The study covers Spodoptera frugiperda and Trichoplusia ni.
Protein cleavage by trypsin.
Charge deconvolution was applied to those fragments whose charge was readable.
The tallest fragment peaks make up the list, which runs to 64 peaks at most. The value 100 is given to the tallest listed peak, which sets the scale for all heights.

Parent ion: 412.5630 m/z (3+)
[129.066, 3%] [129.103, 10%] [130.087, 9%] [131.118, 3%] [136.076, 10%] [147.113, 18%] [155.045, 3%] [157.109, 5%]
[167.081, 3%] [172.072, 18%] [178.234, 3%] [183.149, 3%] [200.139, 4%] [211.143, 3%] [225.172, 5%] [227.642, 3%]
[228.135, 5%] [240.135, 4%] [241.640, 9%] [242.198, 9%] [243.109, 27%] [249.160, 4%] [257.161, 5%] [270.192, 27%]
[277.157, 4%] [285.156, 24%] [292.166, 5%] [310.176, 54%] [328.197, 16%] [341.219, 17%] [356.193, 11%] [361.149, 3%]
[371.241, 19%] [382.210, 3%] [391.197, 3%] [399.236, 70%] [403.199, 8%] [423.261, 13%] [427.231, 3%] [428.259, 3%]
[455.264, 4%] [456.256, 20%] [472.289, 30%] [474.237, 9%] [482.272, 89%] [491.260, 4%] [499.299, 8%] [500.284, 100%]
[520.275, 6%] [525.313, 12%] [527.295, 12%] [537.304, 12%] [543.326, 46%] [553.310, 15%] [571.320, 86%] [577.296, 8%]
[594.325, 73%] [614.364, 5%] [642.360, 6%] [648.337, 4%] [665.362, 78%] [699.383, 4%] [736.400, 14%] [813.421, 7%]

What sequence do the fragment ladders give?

Charge 3+ and m/z 412.5630 put the neutral mass of the precursor at 1234.667 Da.

y series from the C-terminal end, starting value H2O + H+ (19.018):
y1 147.113: +128.095 = K
y2 310.176: +163.063 = Y
y3 423.261: +113.085 = L/I
y4 537.304: +114.043 = N
y5 594.325: +57.021 = G
y6 665.362: +71.037 = A
y7 736.400: +71.038 = A
Mass difference, last y ion to MH+: 499.27 = a gap, not read here

b-ion ladder, read starting at the N-terminus, from a single proton (1.007):
b2 270.192: +269.185 = a gap consistent with L/I + R
b3 399.236: +129.044 = E
b4 500.284: +101.048 = T
b5 571.320: +71.036 = A
b6 642.360: +71.040 = A
b7 699.383: +57.023 = G
b8 813.421: +114.038 = N
Mass difference, last b ion to MH+ minus H2O: 404.24 = a gap, not read here

What the steps support is (269.185 Da)ETAAGNLYK; they leave the rest open. Mass does not tell L from I, so L stands for either.

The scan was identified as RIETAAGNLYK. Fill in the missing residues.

The gap of 269.185 is RI, calculated 269.185.
The whole peptide comes to 1234.667 Da, against 1234.667 measured.

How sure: 99%
Explained peaks: 147.11 y1, 310.18 y2, 423.26 y3, 537.30 y4, 594.33 y5, 665.36 y6, 736.40 y7, 270.19 b2, 399.24 b3, 500.28 b4, 571.32 b5, 642.36 b6, 699.38 b7, 813.42 b8, 129.10 y1-H2O, 130.09 y1-NH3, 292.17 y2-H2O, 520.28 y4-NH3, 577.30 y5-NH3, 648.34 y6-NH3, 382.21 b3-NH3, 482.27 b4-H2O, 241.64 b4-H2O^2, 553.31 b5-H2O, 277.16 b5-H2O^2, 242.20 a2, 371.24 a3, 472.29 a4, 543.33 a5, 614.36 a6, 129.07 internal-AG, 172.07 internal-GN, 200.14 internal-NL-CO, 228.14 internal-NL, 243.11 internal-AGN, 285.16 internal-GNL, 356.19 internal-AGNL, 391.20 internal-NLY, 136.08 Y immonium